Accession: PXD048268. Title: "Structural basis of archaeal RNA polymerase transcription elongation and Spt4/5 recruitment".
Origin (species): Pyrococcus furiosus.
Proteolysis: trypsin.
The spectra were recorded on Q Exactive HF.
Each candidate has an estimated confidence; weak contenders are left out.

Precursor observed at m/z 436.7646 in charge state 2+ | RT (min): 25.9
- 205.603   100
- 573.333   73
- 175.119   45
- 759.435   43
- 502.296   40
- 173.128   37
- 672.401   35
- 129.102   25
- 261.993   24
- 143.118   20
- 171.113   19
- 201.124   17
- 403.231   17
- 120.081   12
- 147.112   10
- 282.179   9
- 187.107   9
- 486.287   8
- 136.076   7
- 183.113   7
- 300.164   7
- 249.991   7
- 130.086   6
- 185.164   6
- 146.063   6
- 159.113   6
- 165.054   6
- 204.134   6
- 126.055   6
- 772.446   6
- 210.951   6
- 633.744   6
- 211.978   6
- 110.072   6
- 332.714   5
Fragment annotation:
mz,ion
175.119,y1
403.231,y3
502.296,y4
573.333,y5
672.401,y6
759.435,y7
201.124,b2
183.113,b2-18
282.179,b3-18
173.128,a2
143.118,int. VA-28
159.113,int. SV-28
171.113,int. VA
187.107,int. SV
Best candidate: LSVAVVER (very high)
Share of listed intensity explained: 58%
From protein: Bacteriochlorophyll synthase, 43 kDa subunit (PF0454, Q8U3L2)
Residues: 25-32
Taxon: Pyrococcus furiosus
Neutral mass: 871.515 Da